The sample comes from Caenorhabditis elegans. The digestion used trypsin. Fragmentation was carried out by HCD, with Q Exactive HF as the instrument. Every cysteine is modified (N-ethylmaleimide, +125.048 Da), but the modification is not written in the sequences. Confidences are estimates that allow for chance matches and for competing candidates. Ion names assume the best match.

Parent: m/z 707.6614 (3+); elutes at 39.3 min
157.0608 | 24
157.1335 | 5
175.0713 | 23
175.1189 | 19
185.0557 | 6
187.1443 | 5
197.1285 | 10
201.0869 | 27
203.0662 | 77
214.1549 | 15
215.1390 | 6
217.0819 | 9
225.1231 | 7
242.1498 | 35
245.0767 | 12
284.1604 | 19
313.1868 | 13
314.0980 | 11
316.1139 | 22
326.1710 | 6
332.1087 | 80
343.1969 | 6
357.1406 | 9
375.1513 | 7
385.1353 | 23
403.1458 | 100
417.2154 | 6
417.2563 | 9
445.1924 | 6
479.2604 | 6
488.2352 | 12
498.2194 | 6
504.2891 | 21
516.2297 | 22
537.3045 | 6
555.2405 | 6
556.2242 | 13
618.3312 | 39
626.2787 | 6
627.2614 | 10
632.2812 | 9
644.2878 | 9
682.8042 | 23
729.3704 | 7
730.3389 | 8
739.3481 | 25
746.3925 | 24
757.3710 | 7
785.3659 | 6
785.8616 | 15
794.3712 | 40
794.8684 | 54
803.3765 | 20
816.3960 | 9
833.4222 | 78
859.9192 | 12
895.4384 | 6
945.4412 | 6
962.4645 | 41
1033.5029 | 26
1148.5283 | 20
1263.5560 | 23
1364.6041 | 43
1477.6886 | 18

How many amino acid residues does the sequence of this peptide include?
Residues: 18.

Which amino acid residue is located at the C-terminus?
Residue: arginine (R).

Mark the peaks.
{"175.1189": "y1", "417.2563": "y2", "504.2891": "y3", "618.3312": "y4", "746.3925": "y5", "833.4222": "y6", "417.2154": "y6²⁺", "962.4645": "y7", "1033.5029": "y8", "1148.5283": "y9", "1263.5560": "y10", "632.2812": "y10²⁺", "1364.6041": "y11", "682.8042": "y11²⁺", "1477.6886": "y12", "739.3481": "y12²⁺", "803.3765": "y13²⁺", "859.9192": "y14²⁺", "895.4384": "y15²⁺", "203.0662": "b2", "332.1087": "b3", "403.1458": "b4", "516.2297": "b5", "644.2878": "b6", "757.3710": "b7", "729.3704": "y5-NH3", "816.3960": "y6-NH3", "945.4412": "y7-NH3", "730.3389": "y12-H2O²⁺", "794.3712": "y13-H2O²⁺", "794.8684": "y13-NH3²⁺", "185.0557": "b2-H2O", "314.0980": "b3-H2O", "385.1353": "b4-H2O", "498.2194": "b5-H2O", "626.2787": "b6-H2O", "627.2614": "b6-NH3", "175.0713": "a2", "375.1513": "a4", "488.2352": "a5", "187.1443": "LT-CO internal", "197.1285": "LT-H2O internal", "201.0869": "EA internal", "214.1549": "IQ-CO internal", "215.1390": "LT internal", "217.0819": "TD internal", "242.1498": "IQ internal", "245.0767": "DE internal", "313.1868": "AIQ internal", "316.1139": "DEA internal", "343.1969": "QLT internal", "445.1924": "LTDD internal"}

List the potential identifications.
SDEAIQLTDDAESQNSK(+114.04)R
Conf.: confident, 99%
Runners-up: none in contention

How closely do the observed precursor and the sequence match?
The calculated m/z comes out at 707.6612, for an error of +0.3 ppm.

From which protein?
Serine incorporator 1 (CELE_Y57E12AL.1, H2KZT9), residues 356 to 373.